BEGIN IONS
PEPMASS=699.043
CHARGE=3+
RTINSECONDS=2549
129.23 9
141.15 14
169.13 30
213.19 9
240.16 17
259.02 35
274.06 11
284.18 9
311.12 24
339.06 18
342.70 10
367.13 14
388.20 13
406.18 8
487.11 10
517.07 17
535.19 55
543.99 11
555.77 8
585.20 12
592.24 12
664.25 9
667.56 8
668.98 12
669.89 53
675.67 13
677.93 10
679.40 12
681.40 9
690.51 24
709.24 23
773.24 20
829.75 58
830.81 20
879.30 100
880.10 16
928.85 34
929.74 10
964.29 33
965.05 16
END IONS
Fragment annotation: 388.20 y3+, 709.24 y13++, 773.24 y14++, 829.75 y15++, 879.30 y16++, 928.85 y17++, 964.29 y18++, 169.13 b2+, 240.16 b3+, 339.06 b4+, 679.40 b7+, 667.56 b13-H2O++, 141.15 a2+
Rank 1: APAVVIQGSNEREAGEVQIK, strong, 90%
Modified residues: none | Share of listed intensity explained: 46% | Protein match: Histidine--tRNA ligase (hisS, A0AAX3WJ73) | Observed mass: 2094.107 Da

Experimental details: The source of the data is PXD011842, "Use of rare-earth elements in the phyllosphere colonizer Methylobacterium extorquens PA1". Source organism: Methylorubrum extorquens PA1. Conditions of this sample: strain: PA1; material: bacterial cells. Cleavage enzyme: trypsin. The instrument was Orbitrap Fusion, and the fragmentation method was HCD. Low-resolution MS/MS; allow 0.5 m/z on fragment masses.